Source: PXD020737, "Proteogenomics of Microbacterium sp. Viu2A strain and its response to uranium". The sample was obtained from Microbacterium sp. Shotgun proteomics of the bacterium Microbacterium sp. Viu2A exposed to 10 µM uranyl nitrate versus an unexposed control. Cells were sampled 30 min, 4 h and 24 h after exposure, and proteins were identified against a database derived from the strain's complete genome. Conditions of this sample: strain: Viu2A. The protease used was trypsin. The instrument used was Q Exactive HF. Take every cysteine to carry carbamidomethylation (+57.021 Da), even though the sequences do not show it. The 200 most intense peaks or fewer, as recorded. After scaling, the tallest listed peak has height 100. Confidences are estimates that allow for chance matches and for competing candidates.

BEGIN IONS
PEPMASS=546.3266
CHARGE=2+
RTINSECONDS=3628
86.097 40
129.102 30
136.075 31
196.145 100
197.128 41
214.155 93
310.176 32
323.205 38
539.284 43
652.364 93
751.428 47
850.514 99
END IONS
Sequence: QLVVLTQYK (confidence 0.50) or QIVVLTQYK (confidence 0.50)
Mass alone cannot separate the I and L versions.
Annotated peaks for the first candidate: y2 (310.176); y4 (539.284); y5 (652.364); y6 (751.428); y7 (850.514); y1-H2O (129.102); b3-H2O (323.205); a2 (214.155); immonium L/I (86.097); immonium Y (136.075)